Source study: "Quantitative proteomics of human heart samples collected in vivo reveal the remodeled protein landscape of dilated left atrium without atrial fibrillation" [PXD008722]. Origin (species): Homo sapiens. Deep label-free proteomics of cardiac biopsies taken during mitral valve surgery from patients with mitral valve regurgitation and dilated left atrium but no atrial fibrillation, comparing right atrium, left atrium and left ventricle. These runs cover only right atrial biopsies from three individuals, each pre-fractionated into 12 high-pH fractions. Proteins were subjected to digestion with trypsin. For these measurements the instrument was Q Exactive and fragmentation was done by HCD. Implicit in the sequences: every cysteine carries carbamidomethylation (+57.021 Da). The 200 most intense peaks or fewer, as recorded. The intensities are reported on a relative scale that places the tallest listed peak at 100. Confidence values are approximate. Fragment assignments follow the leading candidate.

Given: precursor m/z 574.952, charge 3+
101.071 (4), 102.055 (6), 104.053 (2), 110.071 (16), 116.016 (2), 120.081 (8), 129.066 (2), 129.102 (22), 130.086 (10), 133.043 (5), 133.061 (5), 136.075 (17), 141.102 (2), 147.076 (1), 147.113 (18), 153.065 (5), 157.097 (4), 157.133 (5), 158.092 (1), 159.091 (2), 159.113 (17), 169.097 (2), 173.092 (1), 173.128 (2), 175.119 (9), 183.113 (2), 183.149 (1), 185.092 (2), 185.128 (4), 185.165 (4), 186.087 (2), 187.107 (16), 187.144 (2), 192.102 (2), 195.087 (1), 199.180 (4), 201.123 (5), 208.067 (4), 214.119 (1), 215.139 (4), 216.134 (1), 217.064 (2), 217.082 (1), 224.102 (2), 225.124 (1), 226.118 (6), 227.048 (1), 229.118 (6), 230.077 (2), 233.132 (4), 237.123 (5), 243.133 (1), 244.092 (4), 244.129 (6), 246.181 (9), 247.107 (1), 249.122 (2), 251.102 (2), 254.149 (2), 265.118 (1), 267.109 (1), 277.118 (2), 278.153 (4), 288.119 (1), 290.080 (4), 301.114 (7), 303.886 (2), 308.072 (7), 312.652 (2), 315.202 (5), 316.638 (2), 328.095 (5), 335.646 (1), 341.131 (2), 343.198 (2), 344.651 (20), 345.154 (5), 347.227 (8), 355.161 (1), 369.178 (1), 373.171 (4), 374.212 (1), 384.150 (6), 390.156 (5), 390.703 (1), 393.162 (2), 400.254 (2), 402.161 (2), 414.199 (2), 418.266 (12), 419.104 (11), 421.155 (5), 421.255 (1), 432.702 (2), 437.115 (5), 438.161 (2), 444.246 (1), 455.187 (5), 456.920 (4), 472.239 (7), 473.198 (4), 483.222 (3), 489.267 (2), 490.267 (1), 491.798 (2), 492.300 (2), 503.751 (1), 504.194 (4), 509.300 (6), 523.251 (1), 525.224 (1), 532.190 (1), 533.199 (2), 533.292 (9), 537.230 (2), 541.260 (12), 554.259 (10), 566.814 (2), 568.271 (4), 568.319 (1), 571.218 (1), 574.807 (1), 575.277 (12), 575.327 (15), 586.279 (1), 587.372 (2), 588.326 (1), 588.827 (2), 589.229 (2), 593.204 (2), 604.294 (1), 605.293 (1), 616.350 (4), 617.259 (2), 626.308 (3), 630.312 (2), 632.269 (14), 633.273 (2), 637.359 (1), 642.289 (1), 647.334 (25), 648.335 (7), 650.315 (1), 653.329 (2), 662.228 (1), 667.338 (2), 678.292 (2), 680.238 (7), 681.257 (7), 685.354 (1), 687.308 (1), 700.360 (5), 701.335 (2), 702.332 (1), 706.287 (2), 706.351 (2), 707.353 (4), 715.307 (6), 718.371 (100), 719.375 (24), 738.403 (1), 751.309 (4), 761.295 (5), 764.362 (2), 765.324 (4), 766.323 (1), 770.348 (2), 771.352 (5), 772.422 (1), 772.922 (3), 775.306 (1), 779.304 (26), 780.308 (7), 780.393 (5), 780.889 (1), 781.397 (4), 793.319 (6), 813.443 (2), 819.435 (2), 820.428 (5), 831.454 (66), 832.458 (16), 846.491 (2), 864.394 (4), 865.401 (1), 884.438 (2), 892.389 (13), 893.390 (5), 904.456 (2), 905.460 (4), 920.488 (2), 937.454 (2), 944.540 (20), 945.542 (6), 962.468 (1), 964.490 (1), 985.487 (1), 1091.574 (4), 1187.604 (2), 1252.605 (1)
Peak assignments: 147.113 y(1) +K, 246.181 y(2) +V, 347.227 y(3) +T, 418.266 y(4) +A, 533.292 y(5) +D, 647.334 y(6) +N, 718.371 y(7) +A, 831.454 y(8) +I, 944.540 y(9) +I, 1091.574 y(10) +M[Oxidation], 626.308 y(11)^2 +C, 187.107 b(2) +VS, 244.129 b(3) +G, 343.198 b(4) +V, 472.239 b(5) +E, 632.269 b(6) +C, 779.304 b(7) +M[Oxidation], 892.389 b(8) +I, 129.102 y(1)-H2O, 130.086 y(1)-NH3, 400.254 y(4)-H2O, 201.123 y(4)-NH3^2, 630.312 y(6)-NH3, 700.360 y(7)-H2O, 813.443 y(8)-H2O, 1187.604 y(11)-CH4SO, 169.097 b(2)-H2O, 226.118 b(3)-H2O, 715.307 b(7)-CH4SO, 761.295 b(7)-H2O, 159.113 a(2), 216.134 a(3), 315.202 a(4), 444.246 a(5), 751.309 a(7), 864.394 a(8), 157.097 int. GV, 157.133 int. IA-CO, 158.092 int. AN-CO, 173.092 int. AT, 185.128 int. IA, 186.087 int. AN, 229.118 int. VE, 230.077 int. ND, 288.119 int. DAT, 290.080 int. EC, 301.114 int. AND, 308.072 int. CM[Oxidation], 373.171 int. SGVE, 374.212 int. M[Oxidation]II, 402.161 int. NDAT, 414.199 int. IAND, 419.104 int. ECM[Oxidation]-H2O, 421.155 int. CM[Oxidation]I, 437.115 int. ECM[Oxidation], 102.055 imm E, 104.053 imm M, 133.043 imm C(cam), 633.273 b(6) isotope, 648.335 y(6) isotope, 719.375 y(7) isotope, 780.308 b(7) isotope, 832.458 y(8) isotope, 865.401 a(8) isotope, 893.390 b(8) isotope, 945.542 y(9) isotope
Possible identities:
1) VSGVECM[Oxidation]IIANDATVK (99%)
Modifications: oxidation on M7 | Bond coverage: 14 of 15 | Residues whose order the peaks leave open: V1-S2